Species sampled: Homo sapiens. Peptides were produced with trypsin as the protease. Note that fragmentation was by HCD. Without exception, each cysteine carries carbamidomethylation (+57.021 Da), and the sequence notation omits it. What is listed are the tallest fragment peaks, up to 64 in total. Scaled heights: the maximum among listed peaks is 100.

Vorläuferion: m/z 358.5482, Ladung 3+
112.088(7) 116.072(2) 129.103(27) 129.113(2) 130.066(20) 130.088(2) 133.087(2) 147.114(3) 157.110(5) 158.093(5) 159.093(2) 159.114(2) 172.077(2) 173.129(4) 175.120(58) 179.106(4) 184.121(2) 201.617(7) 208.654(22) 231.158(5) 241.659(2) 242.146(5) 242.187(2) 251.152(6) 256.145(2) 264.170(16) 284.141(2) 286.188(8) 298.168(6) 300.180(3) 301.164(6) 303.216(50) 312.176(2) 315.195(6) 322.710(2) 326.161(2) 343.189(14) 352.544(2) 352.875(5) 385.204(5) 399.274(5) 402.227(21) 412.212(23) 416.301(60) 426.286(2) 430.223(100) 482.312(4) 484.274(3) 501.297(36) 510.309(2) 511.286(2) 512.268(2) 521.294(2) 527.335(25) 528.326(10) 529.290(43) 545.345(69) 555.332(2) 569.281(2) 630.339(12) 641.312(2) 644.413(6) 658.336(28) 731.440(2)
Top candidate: RWSVELKR
Match confidence: 99%
Modified residues: none
Calculated mass: 1072.6142 Da
Precursor error: +8.0 ppm
Matched intensity: 82%
Source protein: Perilipin-5 (PLIN5, Q00G26)
Neutral mass: 1072.623 Da
Residues the ladder does not order: R1-W2
Peak labels:
imm. R-NH3	112.088
a1+	129.113
y1-H2O+	157.110
y1-NH3+	158.093
imm. W	159.093
y1+	175.120
y3++	208.654
LK internal	242.187
b4-H2O++	256.145
y4-H2O++	264.170
y2-NH3+	286.188
y2+	303.216
a2+	315.195
y5++	322.710
b2-NH3+	326.161
b2+	343.189
precursor-H2O+++	352.544
precursor-NH3+++	352.875
y3-NH3+	399.274
a3+	402.227
b3-H2O+	412.212
y3+	416.301
b3+	430.223
a4+	501.297
b4-H2O+	511.286
b4-NH3+	512.268
y4-H2O+	527.335
b4+	529.290
y4+	545.345
a5+	630.339
b5-NH3+	641.312
y5+	644.413
b5+	658.336
y6+	731.440